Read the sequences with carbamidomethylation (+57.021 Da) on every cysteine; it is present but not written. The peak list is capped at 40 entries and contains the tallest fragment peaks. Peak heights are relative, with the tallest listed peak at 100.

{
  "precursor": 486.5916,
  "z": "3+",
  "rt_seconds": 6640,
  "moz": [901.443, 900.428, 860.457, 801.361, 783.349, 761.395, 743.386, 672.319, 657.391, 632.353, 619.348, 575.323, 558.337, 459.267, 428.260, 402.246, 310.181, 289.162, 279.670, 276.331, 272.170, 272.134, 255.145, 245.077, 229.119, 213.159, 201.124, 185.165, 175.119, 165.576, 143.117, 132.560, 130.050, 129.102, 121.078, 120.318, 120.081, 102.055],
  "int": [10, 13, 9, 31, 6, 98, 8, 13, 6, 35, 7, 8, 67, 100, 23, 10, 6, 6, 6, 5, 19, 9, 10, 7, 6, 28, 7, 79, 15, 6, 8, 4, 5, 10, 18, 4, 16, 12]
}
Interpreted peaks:
y1 175.119
y2 289.162
y3 402.246
y4 459.267
y5 558.337
y5^2+ 279.670
b6 672.319
b7 801.361
b8 900.428
y2-17 272.134
b7-18 783.349
imm E 102.055
Peptide: AKDELDEVVGLNR [99%]
Modified residues: none
Chemical formula: C61H104N18O23
Backbone bonds with an ion: 7 of 12
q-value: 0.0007
Measured neutral mass: 1456.753 Da
Order not fixed by the main ion series: A1-D6

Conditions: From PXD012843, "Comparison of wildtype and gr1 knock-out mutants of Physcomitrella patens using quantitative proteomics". The biological source of the sample is Physcomitrium patens. Experimental condition: material: protonema; treatment: high light; time: 1 h; mixed genotypes: wild type background (plastid roGFP2 sensor line) and gr1 knockout. The enzyme used for digestion was trypsin. The instrument was Q Exactive, and the fragmentation method was HCD.